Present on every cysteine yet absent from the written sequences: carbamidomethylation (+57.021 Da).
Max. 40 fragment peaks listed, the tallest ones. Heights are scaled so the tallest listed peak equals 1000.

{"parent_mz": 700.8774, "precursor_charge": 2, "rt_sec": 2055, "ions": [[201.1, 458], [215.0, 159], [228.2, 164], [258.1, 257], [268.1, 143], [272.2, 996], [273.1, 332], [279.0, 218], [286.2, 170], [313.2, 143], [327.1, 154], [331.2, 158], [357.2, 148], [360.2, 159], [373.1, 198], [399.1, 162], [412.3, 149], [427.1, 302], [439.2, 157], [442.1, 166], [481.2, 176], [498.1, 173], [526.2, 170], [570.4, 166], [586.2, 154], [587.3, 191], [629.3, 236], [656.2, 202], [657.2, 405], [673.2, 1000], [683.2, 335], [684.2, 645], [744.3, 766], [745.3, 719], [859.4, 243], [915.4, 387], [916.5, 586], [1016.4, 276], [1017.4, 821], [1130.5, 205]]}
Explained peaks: 201.1 -> b2; 272.2 -> b3; 357.2 -> a4; 360.2 -> y3; 629.3 -> y6-H2O or a7; 657.2 -> b7; 744.3 -> y7; 915.4 -> y9; 1016.4 -> y10
ID: SLALTGNPSSIANR - 90%
Elemental formula: C58H101N19O21; Calculated monoisotopic mass: 1399.7419 Da; Error: -1.2 ppm; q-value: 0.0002; Organism: Bacillus subtilis; Stretches of unproven order: S1-L2, G6-N7, P8-I11, A12-R14

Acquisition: The specimen is from Bacillus subtilis subsp. subtilis NCIB 3610 = ATCC 6051 = DSM 10. Conditions of this sample: strain: NCIB 3610; material: pellicle biofilm cells; time: 28 h. The proteins underwent trypsin digestion. Frag. method: HCD. Expect fragment mass errors of up to 0.5 m/z.